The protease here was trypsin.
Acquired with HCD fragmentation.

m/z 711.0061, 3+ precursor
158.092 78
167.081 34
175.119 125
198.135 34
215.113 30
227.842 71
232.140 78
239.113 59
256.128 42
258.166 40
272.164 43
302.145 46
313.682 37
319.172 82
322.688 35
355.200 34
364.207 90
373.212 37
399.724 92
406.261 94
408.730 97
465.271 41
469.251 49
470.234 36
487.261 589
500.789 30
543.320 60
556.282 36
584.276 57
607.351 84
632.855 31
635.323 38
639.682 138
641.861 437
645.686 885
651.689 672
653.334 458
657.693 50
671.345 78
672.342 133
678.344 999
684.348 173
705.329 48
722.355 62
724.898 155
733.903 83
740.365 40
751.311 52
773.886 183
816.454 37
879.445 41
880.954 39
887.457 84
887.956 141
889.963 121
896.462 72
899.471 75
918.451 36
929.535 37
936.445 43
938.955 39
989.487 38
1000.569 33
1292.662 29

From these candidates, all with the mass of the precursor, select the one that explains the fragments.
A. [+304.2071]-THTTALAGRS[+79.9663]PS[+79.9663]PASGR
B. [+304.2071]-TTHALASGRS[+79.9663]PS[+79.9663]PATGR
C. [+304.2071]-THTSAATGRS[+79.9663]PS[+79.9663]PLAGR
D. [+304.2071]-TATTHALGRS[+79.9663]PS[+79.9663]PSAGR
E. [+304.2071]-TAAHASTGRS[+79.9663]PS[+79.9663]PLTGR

A, which is [+304.2071]-THTTALAGRS[+79.9663]PS[+79.9663]PASGR. Matched ions (b and y): 17 for A, 4 for B, 6 for C, 10 for D and 5 for E.

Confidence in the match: confident, 99%
Annotated peaks: 175.119 = y1, 232.140 = y2, 319.172 = y3, 487.261 = y5, 751.311 = y7, 406.261 = b1, 543.320 = b2, 272.164 = b2²⁺, 322.688 = b3²⁺, 373.212 = b4²⁺, 816.454 = b5, 408.730 = b5²⁺, 929.535 = b6, 465.271 = b6²⁺, 1000.569 = b7, 500.789 = b7²⁺, 607.351 = b9²⁺, 158.092 = y1-NH3, 215.113 = y2-NH3, 302.145 = y3-NH3, 469.251 = y5-H2O, 470.234 = y5-NH3, 556.282 = y6-H3PO4, 653.334 = y7-H3PO4, 313.682 = b3-H2O²⁺, 364.207 = b4-H2O²⁺, 399.724 = b5-H2O²⁺, 641.861 = b10-H3PO4²⁺, 773.886 = b12-H3PO4²⁺, 678.344 = p-H3PO4³⁺, 705.329 = p-NH3³⁺, 239.113 = internal HT, 256.128 = internal PAS